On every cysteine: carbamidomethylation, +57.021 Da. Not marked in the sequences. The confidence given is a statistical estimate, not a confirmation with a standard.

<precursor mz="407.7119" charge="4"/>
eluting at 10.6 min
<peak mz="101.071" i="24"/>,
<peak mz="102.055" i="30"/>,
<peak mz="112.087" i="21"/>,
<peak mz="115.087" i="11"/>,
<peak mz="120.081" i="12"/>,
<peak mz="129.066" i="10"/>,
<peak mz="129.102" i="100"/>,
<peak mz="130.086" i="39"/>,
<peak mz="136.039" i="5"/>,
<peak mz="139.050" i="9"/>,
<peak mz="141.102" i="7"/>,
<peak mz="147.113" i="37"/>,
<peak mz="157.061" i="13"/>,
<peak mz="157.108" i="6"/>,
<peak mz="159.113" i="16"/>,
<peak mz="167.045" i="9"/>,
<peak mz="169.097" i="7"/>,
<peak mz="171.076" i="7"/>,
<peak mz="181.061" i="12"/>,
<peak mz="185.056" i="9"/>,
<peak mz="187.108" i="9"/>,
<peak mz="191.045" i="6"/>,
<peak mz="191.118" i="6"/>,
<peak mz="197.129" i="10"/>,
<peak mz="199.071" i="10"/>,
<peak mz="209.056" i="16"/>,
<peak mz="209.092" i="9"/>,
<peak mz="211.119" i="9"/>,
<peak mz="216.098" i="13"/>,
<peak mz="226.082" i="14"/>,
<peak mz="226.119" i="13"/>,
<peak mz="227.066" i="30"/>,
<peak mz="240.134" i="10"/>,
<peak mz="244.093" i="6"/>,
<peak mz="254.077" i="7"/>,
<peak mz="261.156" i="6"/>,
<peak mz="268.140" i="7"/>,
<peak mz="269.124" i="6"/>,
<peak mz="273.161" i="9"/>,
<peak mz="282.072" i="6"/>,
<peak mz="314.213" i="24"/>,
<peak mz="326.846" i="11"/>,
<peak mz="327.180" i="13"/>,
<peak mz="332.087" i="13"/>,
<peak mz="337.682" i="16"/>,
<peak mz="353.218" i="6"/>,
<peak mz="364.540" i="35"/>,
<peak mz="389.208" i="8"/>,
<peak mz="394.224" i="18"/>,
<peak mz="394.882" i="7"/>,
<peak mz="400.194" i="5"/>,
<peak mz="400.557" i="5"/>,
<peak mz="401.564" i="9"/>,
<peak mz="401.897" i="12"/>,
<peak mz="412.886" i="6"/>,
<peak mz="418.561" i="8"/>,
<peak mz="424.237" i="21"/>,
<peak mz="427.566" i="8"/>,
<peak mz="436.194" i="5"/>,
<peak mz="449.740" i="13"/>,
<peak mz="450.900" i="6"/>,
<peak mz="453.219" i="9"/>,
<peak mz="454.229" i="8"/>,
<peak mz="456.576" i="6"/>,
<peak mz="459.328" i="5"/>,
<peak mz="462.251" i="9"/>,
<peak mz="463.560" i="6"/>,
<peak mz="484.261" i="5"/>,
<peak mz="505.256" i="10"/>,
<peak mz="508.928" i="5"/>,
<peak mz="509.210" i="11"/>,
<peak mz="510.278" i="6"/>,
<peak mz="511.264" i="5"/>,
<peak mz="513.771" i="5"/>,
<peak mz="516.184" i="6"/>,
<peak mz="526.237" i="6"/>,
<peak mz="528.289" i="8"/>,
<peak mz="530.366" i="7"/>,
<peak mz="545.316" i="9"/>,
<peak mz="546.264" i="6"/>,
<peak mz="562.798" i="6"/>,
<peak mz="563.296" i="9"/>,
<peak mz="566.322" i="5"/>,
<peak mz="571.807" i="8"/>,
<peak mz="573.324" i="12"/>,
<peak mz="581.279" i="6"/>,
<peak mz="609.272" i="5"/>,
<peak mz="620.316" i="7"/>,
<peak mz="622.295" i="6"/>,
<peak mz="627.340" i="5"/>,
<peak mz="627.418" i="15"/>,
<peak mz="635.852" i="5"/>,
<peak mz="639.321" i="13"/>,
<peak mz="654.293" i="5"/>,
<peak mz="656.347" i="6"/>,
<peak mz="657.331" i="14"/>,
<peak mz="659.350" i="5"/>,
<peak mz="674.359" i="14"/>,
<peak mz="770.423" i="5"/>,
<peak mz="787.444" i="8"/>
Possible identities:
  NENARQQLERQNK (confidence 99%)
PTMs: none | Calculated monoisotopic mass: 1626.8186 Da | Error: -0.1 ppm | Explained intensity: 44% | Cleavages seen: 9 of 12 | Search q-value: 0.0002 | Protein match: Myosin-9 (Myh9, Q8VDD5) | Protein's organism: Mus musculus | Neutral mass: 1626.818 Da
Ions assigned:
- immonium Q, 101.071
- immonium E, 102.055
- immonium R-17, 112.087
- y(1)-18, 129.102
- y(1)-17, 130.086
- y(1), 147.113
- a(2), 216.098
- b(2)-18, 226.082
- b(2)-17, 227.066
- b(2), 244.093
- y(2), 261.156
- y(4)^2, 273.161
- y(5)^2, 337.682
- y(6)^2, 394.224
- y(9)^3, 400.557
- y(10)^3, 424.237
- y(7)-17^2, 449.740
- y(11)^3, 462.251
- int ARQQ, 484.261
- y(8)-17^2, 513.771
- y(4)-17, 528.289
- y(4), 545.316
- b(10)^2, 620.316
- y(10)-17^2, 627.340
- y(10)^2, 635.852
- y(5)-18, 656.347
- y(5)-17, 657.331
- y(5), 674.359
- y(6), 787.444

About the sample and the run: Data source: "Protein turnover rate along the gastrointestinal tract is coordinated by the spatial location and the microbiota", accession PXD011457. The sample under study is from Mus musculus. Sample details: fraction: SAX fraction pH 11. The protease here was trypsin. MS2 fragmentation method: HCD.